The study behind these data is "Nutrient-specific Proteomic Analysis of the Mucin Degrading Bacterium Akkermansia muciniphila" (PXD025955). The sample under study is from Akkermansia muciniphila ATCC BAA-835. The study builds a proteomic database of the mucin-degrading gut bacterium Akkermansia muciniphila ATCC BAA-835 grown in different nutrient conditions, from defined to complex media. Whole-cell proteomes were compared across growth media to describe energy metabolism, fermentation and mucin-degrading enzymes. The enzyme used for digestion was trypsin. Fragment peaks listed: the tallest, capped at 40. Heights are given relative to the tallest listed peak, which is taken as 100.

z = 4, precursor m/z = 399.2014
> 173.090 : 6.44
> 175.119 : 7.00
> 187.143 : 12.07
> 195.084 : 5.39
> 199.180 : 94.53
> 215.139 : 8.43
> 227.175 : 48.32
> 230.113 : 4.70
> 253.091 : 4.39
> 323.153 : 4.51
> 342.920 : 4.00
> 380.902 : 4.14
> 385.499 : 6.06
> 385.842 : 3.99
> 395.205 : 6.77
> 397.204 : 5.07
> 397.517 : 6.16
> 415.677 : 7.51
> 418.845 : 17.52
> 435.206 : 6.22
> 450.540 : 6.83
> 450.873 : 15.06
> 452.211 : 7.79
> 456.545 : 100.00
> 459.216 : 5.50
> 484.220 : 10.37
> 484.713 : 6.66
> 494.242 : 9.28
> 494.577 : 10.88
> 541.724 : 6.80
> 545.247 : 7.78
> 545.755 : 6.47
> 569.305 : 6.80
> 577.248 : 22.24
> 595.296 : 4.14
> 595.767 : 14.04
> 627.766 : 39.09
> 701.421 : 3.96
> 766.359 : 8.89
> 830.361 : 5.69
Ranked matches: {"LLITADHGNAEHM(ox)R": "secure"}
PTMs: oxidation on M13 | Chemical formula: C66H108N22O22S | Calculated mass: 1592.7729 Da | Matched intensity: 81% | Bonds covered: 9 of 13 | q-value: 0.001 | Protein's organism: Akkermansia muciniphila | Observed mass: 1592.776 Da
Peaks accounted for:
y1 +R: 175.119
y3 +HM(ox): 459.216
y3++: 230.113
y7: 830.361
y7++: 415.677
y8++ +H: 484.220
y9++ +D: 541.724
y10++ +A: 577.248
y11++ +T: 627.766
y11+++: 418.845
y12+++ +I: 456.545
y13+++ +L: 494.242
b2 +LL: 227.175
y5-CH4SO: 595.296
y7-CH4SO: 766.359
y8-CH4SO++: 452.211
y10-CH4SO++: 545.247
y11-CH4SO++: 595.767
a2: 199.180
int. IT-CO: 187.143
int. IT: 215.139
y13+++ isotope: 494.577